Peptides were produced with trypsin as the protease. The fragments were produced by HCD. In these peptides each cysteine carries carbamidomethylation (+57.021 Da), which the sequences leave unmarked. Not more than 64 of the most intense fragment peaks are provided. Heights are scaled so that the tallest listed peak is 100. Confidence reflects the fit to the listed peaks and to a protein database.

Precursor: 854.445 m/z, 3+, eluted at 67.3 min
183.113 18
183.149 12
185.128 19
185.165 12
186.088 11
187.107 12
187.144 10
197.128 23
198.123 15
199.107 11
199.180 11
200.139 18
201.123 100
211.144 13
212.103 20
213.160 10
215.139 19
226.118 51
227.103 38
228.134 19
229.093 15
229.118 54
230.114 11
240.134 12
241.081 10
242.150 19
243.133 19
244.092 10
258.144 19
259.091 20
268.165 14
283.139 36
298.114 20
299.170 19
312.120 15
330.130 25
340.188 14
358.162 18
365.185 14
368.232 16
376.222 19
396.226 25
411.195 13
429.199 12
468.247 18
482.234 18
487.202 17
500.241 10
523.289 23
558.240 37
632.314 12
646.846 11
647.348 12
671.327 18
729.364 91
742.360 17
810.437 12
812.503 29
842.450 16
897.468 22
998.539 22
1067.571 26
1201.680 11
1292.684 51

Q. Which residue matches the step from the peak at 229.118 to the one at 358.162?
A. The peaks are 129.044 apart, matching glutamate (E) with residue mass 129.043.

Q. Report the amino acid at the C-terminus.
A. Lysine [K].

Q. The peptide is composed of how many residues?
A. 24 amino acid residues.

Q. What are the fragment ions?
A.
201.123	a2
229.118	b2
1292.684	y12
558.240	b5
283.139	internal PQG
1067.571	y10
330.130	internal EEA
396.226	internal PQGL
523.289	y4
897.468	y8
376.222	y3
258.144	y2-NH3
299.170	internal ALN
358.162	b3
671.327	b6
742.360	b7
487.202	b4
312.120	internal EEA-H2O
810.437	y7
647.348	y12++ isotope
646.846	y12++

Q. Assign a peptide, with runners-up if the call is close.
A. DLEEAIALNNSVPQGLSSSIFTQK
Match probability: 99%
Runners-up: none in contention